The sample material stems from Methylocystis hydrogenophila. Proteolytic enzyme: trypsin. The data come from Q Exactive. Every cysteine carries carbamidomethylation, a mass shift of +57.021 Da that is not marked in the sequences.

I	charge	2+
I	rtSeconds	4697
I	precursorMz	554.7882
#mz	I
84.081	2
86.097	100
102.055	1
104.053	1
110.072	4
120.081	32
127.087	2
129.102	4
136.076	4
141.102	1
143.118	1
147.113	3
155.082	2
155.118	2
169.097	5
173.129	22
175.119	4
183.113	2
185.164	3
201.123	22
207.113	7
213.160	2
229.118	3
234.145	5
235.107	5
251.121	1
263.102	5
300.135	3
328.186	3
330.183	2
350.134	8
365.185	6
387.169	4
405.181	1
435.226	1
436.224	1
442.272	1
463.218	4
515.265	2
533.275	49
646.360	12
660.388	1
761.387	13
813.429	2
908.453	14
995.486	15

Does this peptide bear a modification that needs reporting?
Nope.

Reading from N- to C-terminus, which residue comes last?
Lysine (K)

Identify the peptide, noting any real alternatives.
ISFDIPAMSK (confidence 99%)

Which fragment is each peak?
86.097,imm(L/I)
533.275,y5+
120.081,imm(F)
173.129,a2+
201.123,b2+
995.486,y9+
908.453,y8+
761.387,y7+
646.360,y6+
350.134,int SFD
207.113,int SF-CO
365.185,y3+
263.102,int FD
234.145,y2+
169.097,int PA
235.107,int SF
463.218,b4+
387.169,int PAMS
129.102,y1-H2O+
147.113,y1+
300.135,int PAM
229.118,int DI
330.183,b3-H2O+
515.265,y5-H2O+
84.081,imm(K-NH3)
183.113,b2-H2O+
435.226,a4+
436.224,y4+
104.053,imm(M)
141.102,int PA-CO

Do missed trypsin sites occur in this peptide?
There are none.